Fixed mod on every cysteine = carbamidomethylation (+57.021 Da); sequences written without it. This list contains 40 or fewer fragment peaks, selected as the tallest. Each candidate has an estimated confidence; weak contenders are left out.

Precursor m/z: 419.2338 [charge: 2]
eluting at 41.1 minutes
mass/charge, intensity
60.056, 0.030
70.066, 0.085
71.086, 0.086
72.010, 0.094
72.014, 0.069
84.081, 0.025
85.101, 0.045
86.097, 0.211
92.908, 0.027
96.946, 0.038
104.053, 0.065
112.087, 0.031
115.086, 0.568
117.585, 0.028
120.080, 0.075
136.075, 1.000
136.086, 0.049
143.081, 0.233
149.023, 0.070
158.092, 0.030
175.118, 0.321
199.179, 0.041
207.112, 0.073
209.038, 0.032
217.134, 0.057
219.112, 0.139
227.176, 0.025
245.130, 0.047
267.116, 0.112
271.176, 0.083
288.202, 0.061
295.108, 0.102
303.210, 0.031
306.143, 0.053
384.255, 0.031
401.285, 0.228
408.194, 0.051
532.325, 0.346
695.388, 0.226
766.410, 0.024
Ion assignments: L/I immonium (86.097), M immonium (104.053), R-NH3 immonium (112.087), a2 (115.086), Y immonium (136.075), b2 (143.081), y1-NH3 (158.092), y1 (175.118), int(LI-CO) (199.179), int(ML-CO) (217.134), int(LI) (227.176), int(ML) (245.130), int(YM-CO) (267.116), y2-NH3 (271.176), y2 (288.202), int(YM) (295.108), b3 (306.143), y3-NH3 (384.255), y3 (401.285), int(YML) (408.194), y4 (532.325), y5 (695.388)
Leading candidate: AAYMLIR [99%]
Modifications: none | Precursor error: -5.7 ppm | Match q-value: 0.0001 | Taxon: Nitrospira moscoviensis | Measured neutral mass: 836.453 Da | Order not shown by the fragments: none

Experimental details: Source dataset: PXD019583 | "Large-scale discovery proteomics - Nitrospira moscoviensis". The origin of the sample is Nitrospira moscoviensis. Sample conditions: run type: fraction series; strain: M-1; genome: NZ_CP011801.1; material: cells; medium: NOB mineral salts medium with nitrite; setting: membrane bioreactor, steady state; extract: soluble protein fraction, high pH reversed-phase fractionated; fraction: high pH fraction 7. Digestion of the proteins employed trypsin. Mass spectrometer: Q Exactive.